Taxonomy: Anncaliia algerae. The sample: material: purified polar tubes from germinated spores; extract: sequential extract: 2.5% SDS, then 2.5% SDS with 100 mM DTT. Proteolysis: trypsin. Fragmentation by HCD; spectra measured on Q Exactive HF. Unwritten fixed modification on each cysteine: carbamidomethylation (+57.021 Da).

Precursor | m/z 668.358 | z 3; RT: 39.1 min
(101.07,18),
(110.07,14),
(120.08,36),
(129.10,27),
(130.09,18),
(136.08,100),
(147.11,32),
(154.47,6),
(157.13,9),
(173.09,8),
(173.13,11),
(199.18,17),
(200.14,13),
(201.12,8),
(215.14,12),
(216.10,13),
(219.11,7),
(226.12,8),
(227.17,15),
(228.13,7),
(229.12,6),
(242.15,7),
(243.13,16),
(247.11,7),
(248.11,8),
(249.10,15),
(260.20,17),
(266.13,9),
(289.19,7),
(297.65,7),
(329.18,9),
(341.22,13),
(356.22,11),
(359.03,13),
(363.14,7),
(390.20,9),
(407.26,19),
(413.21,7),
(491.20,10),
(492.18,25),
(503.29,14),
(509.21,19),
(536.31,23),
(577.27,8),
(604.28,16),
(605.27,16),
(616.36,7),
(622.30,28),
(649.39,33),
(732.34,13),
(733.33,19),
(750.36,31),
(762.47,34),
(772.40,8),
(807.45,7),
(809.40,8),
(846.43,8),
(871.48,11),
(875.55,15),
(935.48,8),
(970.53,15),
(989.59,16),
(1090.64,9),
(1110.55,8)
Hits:
#1 QHNEIQYTNLLIEFLK [confident]
Modifications: none
Intensity explained: 79%
Backbone bonds with an ion: 13 of 15
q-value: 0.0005
Protein: Uncharacterized protein (H312_00474, A0A059F4G8)
Residues: 596-611
Organism: Anncaliia algerae
Neutral mass: 2002.052 Da
Fragment annotation:
a1	101.07
Imm-H	110.07
Imm-F	120.08
y1-H2O	129.10
y1-NH3	130.09
Imm-Y	136.08
y1	147.11
LL-CO internal	199.18
NL-CO internal	200.14
EI-CO internal	215.14
TN internal	216.10
LL internal	227.17
NL internal	228.13
IQ internal	242.15
EI internal	243.13
b2-H2O	248.11
b2-NH3	249.10
y2	260.20
b2	266.13
TNL internal	329.18
NLL internal	341.22
LIE internal	356.22
b3-NH3	363.14
IEF internal	390.20
y3	407.26
b4-H2O	491.20
b4-NH3	492.18
b4	509.21
y4	536.31
b5-H2O	604.28
b5-NH3	605.27
b5	622.30
y5	649.39
b6-H2O	732.34
b6-NH3	733.33
b6	750.36
y6	762.47
y7	875.55
y8	989.59
y9	1090.64